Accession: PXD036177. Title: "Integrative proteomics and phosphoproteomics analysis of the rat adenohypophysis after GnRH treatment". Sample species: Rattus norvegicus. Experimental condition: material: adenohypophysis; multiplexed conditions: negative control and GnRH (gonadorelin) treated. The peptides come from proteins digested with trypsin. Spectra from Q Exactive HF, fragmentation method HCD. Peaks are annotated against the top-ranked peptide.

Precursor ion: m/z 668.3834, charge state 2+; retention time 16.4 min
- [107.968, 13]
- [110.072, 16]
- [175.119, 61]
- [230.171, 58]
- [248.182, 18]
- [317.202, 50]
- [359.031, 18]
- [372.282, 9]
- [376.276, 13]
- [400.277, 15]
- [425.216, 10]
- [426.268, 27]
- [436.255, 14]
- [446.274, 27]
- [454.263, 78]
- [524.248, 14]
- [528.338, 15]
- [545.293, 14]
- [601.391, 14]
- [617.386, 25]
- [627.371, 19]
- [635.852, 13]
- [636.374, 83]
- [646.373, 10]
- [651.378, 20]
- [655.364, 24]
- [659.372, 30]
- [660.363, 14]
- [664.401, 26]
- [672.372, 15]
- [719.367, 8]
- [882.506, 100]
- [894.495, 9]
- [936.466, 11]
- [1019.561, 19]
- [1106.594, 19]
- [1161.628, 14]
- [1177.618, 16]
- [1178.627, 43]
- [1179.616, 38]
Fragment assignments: 110.072 is immonium H | 175.119 is y1 | 230.171 is intact tag | 317.202 is b1 | 426.268 is a2 | 436.255 is b2-H2O | 446.274 is y4 | 454.263 is b2 | 659.372 is prec-H2O^2 | 664.401 is b4 | 672.372 is y6 | 882.506 is y8 | 1019.561 is y9
Peptide: [+229.1629]-SHPLPETAVR, high, 99%
Chemical formula: C56[13C]4H99N16[15N]O17
Monoisotopic mass: 1334.7509 Da
Precursor mass error: +1.0 ppm
Backbone bonds with an ion: 5 of 9